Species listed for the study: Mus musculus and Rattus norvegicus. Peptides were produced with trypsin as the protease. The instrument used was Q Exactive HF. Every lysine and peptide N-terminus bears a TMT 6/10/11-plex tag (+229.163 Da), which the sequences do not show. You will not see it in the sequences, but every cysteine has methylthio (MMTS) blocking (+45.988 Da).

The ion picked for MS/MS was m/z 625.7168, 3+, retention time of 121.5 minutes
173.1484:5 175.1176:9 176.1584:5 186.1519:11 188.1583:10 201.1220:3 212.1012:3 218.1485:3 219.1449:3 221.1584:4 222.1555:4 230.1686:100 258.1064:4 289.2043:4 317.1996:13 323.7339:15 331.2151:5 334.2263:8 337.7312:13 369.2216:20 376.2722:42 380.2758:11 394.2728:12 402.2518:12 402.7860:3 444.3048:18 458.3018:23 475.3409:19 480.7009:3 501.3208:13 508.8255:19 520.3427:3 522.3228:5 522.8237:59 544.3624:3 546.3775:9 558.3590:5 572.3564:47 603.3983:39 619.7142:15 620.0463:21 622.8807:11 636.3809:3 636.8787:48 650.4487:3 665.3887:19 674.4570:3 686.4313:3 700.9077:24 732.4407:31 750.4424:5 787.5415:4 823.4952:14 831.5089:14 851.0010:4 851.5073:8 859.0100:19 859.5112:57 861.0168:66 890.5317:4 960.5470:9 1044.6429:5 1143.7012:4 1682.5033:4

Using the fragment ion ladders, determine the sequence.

The precursor m/z of 625.7168 at charge 3+ translates to a neutral mass of 1874.129 Da.

y ions read from the C-terminal end; the starting point is water plus a proton (19.018):
y1 376.2722: +357.2544 = K(+229.16)
y2 475.3409: +99.0687 = V
y3 546.3775: +71.0366 = A
y4 603.3983: +57.0208 = G
y5 732.4407: +129.0424 = E
y6 831.5089: +99.0682 = V
y7 960.5470: +129.0381 = E
Step from the final y ion to the whole peptide (MH+): 914.59 = residues not identified by this step

b series, reading in from the N-terminus, initial value a proton (1.007):
b1 317.1996: +316.1923 = S with the terminal +229.16
b2 674.4570: +357.2574 = K(+229.16)
b3 787.5415: +113.0845 = L/I
b5 1044.6429: +257.1014 = a gap, perhaps A + W, or E + Q
b6 1143.7012: +99.0583 = V

The complement of y 960.5470 lies 128.05 from b 787.5415: Q

Assigned peptide SKLQEVEGAVK, theoretical mass 1874.145 Da. Telling L from I takes more than these masses.

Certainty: almost certain
Peak identities:
230.17	tag ion
258.11	int(QE)
289.20	a1
317.20	b1
337.73	b2++
376.27	y1
394.27	b3++
458.30	b4++
475.34	y2
522.82	b5++
546.38	y3
572.36	b6++
603.40	y4
619.71	precursor-H2O+++
620.05	precursor-NH3+++
636.88	b7++
665.39	b8++
674.46	b2
700.91	b9++
732.44	y5
750.44	b10++
787.54	b3
831.51	y6
960.55	y7
1044.64	b5
1143.70	b6